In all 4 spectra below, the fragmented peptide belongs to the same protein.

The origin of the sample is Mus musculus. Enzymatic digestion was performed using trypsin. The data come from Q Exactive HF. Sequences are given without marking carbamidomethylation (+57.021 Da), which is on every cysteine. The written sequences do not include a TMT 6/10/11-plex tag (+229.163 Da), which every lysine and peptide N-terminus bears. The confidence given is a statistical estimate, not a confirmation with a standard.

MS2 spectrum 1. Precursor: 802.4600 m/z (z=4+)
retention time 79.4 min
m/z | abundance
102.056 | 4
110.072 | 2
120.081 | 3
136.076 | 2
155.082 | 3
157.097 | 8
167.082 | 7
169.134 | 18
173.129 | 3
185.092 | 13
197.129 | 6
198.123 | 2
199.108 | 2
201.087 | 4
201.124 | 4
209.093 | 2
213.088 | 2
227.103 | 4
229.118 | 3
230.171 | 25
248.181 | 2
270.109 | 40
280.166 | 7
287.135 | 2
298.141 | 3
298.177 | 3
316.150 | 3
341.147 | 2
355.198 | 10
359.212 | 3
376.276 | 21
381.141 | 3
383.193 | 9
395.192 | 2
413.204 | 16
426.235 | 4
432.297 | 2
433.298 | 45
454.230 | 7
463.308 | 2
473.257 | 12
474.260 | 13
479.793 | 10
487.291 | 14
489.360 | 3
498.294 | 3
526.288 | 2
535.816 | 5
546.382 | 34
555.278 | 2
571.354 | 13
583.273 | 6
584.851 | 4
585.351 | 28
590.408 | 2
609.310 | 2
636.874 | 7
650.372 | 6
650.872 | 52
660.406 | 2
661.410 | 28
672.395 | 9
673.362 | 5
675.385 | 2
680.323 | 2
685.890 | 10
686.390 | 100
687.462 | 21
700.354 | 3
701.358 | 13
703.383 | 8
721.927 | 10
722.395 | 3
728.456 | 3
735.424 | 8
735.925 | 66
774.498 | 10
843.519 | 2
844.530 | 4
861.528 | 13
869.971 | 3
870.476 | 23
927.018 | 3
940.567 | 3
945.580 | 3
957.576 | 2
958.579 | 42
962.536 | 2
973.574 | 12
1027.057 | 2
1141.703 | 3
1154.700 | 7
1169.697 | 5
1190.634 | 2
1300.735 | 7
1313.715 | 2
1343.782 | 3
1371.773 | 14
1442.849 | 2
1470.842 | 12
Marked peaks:
- y1 +K, 376.276
- y2 +G, 433.298
- y3 +L, 546.382
- y4 +D, 661.410
- y5 +L, 774.498
- y6 +S, 861.528
- y7 +P, 958.579
- y7²⁺, 479.793
- y9 +PV, 1154.700
- b1 +E, 359.212
- b3 +QK, 844.530
- b4 +E, 973.574
- b4²⁺, 487.291
- b5²⁺ +P, 535.816
- b6 +V, 1169.697
- b6²⁺, 585.351
- b7 +M, 1300.735
- b7²⁺, 650.872
- b8 +A, 1371.773
- b8²⁺, 686.390
- b9 +V, 1470.842
- b9²⁺, 735.925
- b12²⁺ +PGD, 870.476
- b13²⁺ +L, 927.018
- b14²⁺ +A, 962.536
- b15²⁺ +E, 1027.057
- y6-H2O, 843.519
- y7-H2O, 940.567
- a4, 945.580
- a6, 1141.703
- a8, 1343.782
- a9, 1442.849
- int PG, 155.082
- int PS-CO, 157.097
- int PS-H2O, 167.082
- int PV-CO, 169.134
- int SL-CO, 173.129
- int PS, 185.092
- int PV, 197.129
- int EP-CO, 199.108
- int AE, 201.087
- int SL, 201.124
- int EP-H2O, 209.093
- int EP, 227.103
- int DL, 229.118
- int PGD, 270.109
- int PSL-H2O, 280.166
- int AEP, 298.141
- int PSL, 298.177
- int SLD, 316.150
- int PGDL, 383.193
- int PSLD, 413.204
- int PGDLA, 454.230
- int PSLDL, 526.288
- int PGDLAE, 583.273
- imm E, 102.056
- intact tag, 230.171
ID: EQKEPVMAVPGDLAEPVPSLDLGK
Estimated confidence: high
Not ruled out: -

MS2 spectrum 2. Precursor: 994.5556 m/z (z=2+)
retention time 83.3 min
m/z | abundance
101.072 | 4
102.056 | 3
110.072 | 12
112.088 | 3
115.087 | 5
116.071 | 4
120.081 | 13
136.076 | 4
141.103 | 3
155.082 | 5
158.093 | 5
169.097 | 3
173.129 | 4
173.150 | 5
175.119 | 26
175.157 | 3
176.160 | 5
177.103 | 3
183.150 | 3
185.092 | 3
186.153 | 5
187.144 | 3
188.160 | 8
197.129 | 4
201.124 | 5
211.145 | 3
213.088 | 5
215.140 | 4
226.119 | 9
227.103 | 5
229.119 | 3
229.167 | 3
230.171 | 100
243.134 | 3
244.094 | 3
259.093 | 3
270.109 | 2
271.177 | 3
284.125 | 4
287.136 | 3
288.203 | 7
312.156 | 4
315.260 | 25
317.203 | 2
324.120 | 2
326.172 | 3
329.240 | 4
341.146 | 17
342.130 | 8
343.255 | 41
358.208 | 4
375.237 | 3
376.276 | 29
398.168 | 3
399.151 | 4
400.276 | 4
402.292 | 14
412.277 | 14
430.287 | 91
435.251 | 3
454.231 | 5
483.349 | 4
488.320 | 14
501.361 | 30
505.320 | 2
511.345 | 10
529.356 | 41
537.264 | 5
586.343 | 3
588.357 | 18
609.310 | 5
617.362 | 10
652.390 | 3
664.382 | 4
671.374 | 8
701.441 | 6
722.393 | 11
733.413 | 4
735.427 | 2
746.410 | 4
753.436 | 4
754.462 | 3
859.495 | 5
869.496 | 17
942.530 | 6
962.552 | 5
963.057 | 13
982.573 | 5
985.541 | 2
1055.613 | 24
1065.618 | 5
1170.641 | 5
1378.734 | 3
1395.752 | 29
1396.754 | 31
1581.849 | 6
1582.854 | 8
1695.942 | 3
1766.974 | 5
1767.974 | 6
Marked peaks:
- y1 +R, 175.119
- y2 +L, 288.203
- y3 +S, 375.237
- y4 +L, 488.320
- y5 +E, 617.362
- y6 +E, 746.410
- y7 +I, 859.495
- b1 +L, 343.255
- b2 +S, 430.287
- b3 +V, 529.356
- b5 +PQ, 754.462
- b6 +D, 869.496
- b7 +L, 982.573
- y1-NH3, 158.093
- y2-NH3, 271.177
- y3-NH3, 358.208
- y8-CH4SO, 942.530
- y9-CH4SO, 1055.613
- y10-CH4SO, 1170.641
- y10-NH3²⁺, 609.310
- y12-CH4SO, 1395.752
- y14-CH4SO, 1581.849
- b2-H2O, 412.277
- b3-H2O, 511.345
- b8-CH4SO, 1065.618
- a1, 315.260
- a2, 402.292
- a3, 501.361
- parent-CH4SO²⁺, 962.552
- parent-H2O²⁺, 985.541
- int PQD, 341.146
- int PQDL, 454.231
- imm Q, 101.072
- imm E, 102.056
- imm R-NH3, 112.088
- intact tag, 230.171
- y12-CH4SO isotope, 1396.754
- y14-CH4SO isotope, 1582.854
ID: LSVPQDLM(ox)IEELSLR
Estimated confidence: high
Not ruled out: -

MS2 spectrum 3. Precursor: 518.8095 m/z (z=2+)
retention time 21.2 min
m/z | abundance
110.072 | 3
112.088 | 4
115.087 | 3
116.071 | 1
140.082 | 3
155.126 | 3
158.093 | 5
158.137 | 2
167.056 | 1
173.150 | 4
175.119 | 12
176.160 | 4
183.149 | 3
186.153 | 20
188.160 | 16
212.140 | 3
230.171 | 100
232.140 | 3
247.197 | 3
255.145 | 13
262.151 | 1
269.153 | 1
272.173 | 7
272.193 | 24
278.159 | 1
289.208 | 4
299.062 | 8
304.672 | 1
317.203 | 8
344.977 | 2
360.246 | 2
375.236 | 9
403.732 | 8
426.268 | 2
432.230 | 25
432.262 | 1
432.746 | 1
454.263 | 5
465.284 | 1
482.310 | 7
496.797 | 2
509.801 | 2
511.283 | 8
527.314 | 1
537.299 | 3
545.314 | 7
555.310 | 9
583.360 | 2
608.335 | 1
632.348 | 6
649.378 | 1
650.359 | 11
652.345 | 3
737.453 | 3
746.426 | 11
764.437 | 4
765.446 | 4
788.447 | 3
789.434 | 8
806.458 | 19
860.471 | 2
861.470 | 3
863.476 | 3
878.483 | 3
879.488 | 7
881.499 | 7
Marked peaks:
- y1 +R, 175.119
- y2 +P, 272.173
- y4 +PI, 482.310
- y5 +T, 583.360
- b1 +S, 317.203
- b2 +H, 454.263
- b3 +T, 555.310
- b5 +PI, 765.446
- y1-NH3, 158.093
- y2-NH3, 255.145
- y4-NH3, 465.284
- b3-H2O, 537.299
- a1, 289.208
- a2, 426.268
- a3, 527.314
- a5, 737.453
- parent-H2O²⁺, 509.801
- imm H, 110.072
- imm R-NH3, 112.088
- intact tag, 230.171
ID: SHTPIPR
Estimated confidence: high
Not ruled out: -

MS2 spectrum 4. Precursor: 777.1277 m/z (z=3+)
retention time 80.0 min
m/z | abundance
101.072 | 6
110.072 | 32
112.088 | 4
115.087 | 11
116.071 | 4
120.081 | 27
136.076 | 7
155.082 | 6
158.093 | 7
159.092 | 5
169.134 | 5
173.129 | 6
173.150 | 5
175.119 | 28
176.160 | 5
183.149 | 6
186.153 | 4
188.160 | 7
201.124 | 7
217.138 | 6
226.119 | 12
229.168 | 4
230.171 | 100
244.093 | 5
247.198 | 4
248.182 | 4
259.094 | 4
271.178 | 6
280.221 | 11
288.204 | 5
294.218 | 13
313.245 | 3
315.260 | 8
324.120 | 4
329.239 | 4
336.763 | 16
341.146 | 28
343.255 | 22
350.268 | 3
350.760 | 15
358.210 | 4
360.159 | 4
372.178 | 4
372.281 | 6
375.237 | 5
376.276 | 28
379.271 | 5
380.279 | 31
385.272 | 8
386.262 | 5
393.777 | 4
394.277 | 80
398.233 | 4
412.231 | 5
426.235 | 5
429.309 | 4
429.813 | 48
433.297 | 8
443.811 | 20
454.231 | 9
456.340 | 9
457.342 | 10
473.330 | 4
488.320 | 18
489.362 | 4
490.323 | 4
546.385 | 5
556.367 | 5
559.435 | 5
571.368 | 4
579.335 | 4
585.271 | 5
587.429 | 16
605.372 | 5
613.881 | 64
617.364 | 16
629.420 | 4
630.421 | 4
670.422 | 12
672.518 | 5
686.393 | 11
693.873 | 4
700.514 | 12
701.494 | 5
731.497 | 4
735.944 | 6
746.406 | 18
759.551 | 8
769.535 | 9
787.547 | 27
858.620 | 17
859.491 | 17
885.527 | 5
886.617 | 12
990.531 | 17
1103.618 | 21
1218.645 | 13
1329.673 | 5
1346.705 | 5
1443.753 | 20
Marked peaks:
- y1 +R, 175.119
- y2 +L, 288.204
- y3 +S, 375.237
- y4 +L, 488.320
- y5 +E, 617.364
- y6 +E, 746.406
- y7 +I, 859.491
- y8 +M, 990.531
- y9 +L, 1103.618
- y10 +D, 1218.645
- y11 +Q, 1346.705
- y12 +P, 1443.753
- b1 +K, 587.429
- b1²⁺, 294.218
- b2 +L, 700.514
- b2²⁺, 350.760
- b3 +S, 787.547
- b3²⁺, 394.277
- b4 +V, 886.617
- b4²⁺, 443.811
- b6²⁺ +PQ, 556.367
- b7²⁺ +D, 613.881
- b8²⁺ +L, 670.422
- b9²⁺ +M, 735.944
- y1-NH3, 158.093
- y2-NH3, 271.178
- y3-NH3, 358.210
- y11-NH3, 1329.673
- b3-H2O, 769.535
- b3-H2O²⁺, 385.272
- b7-NH3²⁺, 605.372
- a1, 559.435
- a2, 672.518
- a3, 759.551
- a4, 858.620
- int LS-CO, 173.129
- int LS, 201.124
- int PQ, 226.119
- int QD, 244.093
- int EE, 259.094
- int PQD, 341.146
- int DLM, 360.159
- int IEE, 372.178
- int PQDL, 454.231
- int PQDLM, 585.271
- imm Q, 101.072
- imm R-NH3, 112.088
- intact tag, 230.171
ID: KLSVPQDLMIEELSLR
Estimated confidence: high
Not ruled out: -

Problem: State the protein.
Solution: Myozenin-3 (Myoz3, Q8R4E4).

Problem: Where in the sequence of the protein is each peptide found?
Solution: EQKEPVMAVPGDLAEPVPSLDLGK (5-28), KLSVPQDLMIEELSLR (29-44), LSVPQDLMIEELSLR (30-44), SHTPIPR (177-183).

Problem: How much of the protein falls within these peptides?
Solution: The peptides include 47 of the 245 residues of the protein (19%).